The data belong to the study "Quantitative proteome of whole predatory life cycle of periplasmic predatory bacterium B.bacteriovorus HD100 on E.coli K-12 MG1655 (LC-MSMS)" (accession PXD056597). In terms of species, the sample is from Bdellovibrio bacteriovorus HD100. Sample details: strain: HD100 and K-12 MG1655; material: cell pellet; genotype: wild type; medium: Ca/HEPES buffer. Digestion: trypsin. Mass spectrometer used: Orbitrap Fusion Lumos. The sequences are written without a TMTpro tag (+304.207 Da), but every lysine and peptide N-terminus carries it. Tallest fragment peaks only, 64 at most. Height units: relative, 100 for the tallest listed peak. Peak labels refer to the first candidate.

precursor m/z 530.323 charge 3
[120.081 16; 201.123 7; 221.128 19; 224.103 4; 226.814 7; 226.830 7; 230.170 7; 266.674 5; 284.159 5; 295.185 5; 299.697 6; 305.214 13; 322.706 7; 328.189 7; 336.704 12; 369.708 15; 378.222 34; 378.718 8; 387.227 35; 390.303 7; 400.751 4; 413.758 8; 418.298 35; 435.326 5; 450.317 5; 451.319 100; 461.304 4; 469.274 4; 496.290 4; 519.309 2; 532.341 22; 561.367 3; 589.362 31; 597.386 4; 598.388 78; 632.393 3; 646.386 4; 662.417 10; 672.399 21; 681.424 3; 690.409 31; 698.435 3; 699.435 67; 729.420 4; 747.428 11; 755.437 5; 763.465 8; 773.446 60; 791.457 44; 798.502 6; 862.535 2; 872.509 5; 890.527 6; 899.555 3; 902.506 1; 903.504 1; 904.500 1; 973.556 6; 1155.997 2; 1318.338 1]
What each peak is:
451.32  y1 +K
598.39  y2 +F
299.70  y2^2
699.44  y3 +T
798.50  y4 +V
899.56  y5 +T
418.30  b1 +I
532.34  b2 +N
589.36  b3 +G
690.41  b4 +T
791.46  b5 +T
890.53  b6 +V
681.42  y3-H2O
672.40  b4-H2O
773.45  b5-H2O
872.51  b6-H2O
973.56  b7-H2O
390.30  a1
561.37  a3
662.42  a4
763.47  a5
862.54  a6
201.12  internal TV
120.08  imm(F)
305.21  cleaved tag
Best match: INGTTVTFK
How sure: secure, 99%
Modifications: only the fixed ones
Formula: C60[13C]14H123N13[15N]4O20
Explained intensity: 70%
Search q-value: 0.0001
Organism: Bdellovibrio bacteriovorus
Neutral mass: 1587.947 Da